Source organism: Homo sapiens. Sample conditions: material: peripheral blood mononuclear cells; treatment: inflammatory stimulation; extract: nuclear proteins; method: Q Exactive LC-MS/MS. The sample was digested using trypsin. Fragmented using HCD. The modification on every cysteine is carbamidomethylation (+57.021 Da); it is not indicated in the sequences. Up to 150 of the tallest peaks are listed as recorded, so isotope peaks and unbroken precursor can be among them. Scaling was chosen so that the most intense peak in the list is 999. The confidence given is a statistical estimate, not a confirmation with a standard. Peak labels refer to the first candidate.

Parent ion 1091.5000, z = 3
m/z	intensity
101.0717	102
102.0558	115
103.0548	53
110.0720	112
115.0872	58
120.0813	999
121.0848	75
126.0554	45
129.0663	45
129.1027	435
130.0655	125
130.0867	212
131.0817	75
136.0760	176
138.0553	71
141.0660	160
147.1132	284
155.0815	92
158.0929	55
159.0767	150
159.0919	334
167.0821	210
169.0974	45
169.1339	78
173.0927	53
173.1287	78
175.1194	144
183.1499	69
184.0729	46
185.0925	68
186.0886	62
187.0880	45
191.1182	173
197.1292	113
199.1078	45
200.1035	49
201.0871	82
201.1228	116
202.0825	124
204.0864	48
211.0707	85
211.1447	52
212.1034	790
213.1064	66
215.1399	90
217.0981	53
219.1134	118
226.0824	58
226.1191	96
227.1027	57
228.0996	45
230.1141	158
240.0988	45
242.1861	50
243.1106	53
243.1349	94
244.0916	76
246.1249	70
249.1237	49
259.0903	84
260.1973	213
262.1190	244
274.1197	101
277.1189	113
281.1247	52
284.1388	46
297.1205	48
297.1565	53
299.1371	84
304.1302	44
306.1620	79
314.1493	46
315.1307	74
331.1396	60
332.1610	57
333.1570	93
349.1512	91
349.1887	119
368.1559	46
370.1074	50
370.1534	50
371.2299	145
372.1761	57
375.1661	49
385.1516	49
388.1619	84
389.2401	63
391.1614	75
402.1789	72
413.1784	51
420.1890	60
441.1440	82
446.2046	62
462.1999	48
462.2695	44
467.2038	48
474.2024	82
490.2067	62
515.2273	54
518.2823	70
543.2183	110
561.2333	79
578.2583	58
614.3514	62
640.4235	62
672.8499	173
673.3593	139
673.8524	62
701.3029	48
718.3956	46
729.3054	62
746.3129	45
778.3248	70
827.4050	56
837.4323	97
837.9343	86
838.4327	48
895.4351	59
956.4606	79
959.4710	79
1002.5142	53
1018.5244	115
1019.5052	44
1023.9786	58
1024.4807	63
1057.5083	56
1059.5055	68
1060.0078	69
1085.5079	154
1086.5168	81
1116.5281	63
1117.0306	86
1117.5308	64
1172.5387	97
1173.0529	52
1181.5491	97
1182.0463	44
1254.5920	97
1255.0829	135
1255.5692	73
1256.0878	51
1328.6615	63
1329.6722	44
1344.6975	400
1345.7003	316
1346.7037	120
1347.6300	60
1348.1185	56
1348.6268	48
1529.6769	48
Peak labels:
147.1132	y1 +K
260.1973	y2 +I
389.2401	y3 +E
518.2823	y4 +E
718.3956	y6 +SL
1344.6975	y11
672.8499	y11 2+
837.4323	y14 2+ +LTD
959.4710	y16 2+ +ED
1059.5055	y18 2+ +AE
1116.5281	y19 2+ +N
1254.5920	y21 2+ +FE
1347.6300	y22 2+ +W
159.0767	b2 +AS
230.1141	b3 +A
578.2583	b6 +FNS
129.1027	y1-H2O
130.0867	y1-NH3
242.1861	y2-H2O
371.2299	y3-H2O
1172.5387	y20-NH3 2+
141.0660	b2-H2O
212.1034	b3-H2O
474.2024	b5-NH3
561.2333	b6-NH3
131.0817	a2
158.0929	int(NA-CO)
169.1339	int(PV-CO)
173.0927	int(AE-CO)
173.1287	int(SL-CO)
184.0729	int(NS-H2O)
186.0886	int(NA)
191.1182	int(AF-CO)
197.1292	int(PV)
201.0871	int(AE)
201.1228	int(SL)
202.0825	int(NS)
215.1399	int(LT)
219.1134	int(AF)
226.0824	int(EN-H2O)
243.1349	int(LE)
244.0916	int(EN)
246.1249	int(SW-CO)
249.1237	int(FE-CO)
262.1190	int(FN)
274.1197	int(SW)
277.1189	int(FE)
297.1205	int(ENA-H2O)
315.1307	int(ENA)
331.1396	int(FNS-H2O)
333.1570	int(AFN)
349.1512	int(FNS)
370.1534	int(NSW-H2O)
372.1761	int(LEE)
388.1619	int(NSW)
391.1614	int(FEN)
420.1890	int(SAFN)
462.1999	int(FENA)
102.0558	immonium E
120.0813	immonium F
159.0919	immonium W
121.0848	immonium F isotope
213.1064	b3-H2O isotope
837.9343	y14 2+ isotope
838.4327	y14 2+ 2nd isotope
1060.0078	y18 2+ isotope
1117.0306	y19 2+ isotope
1117.5308	y19 2+ 2nd isotope
1255.0829	y21 2+ isotope
1345.7003	y11 isotope
1346.7037	y11 2nd isotope
Top hit: ASAFNSWFENAEEDLTDPVRCNSLEEIK selected as M+1 - 90%
Formula: C141H211N37O51S; Backbone bonds with an ion: 14 of 27; Protein: Spectrin alpha chain, non-erythrocytic 1 (SPTAN1, Q13813); Protein positions: 2100-2127; Species: Homo sapiens; Neutral mass: 3271.478 Da (M+1 peak)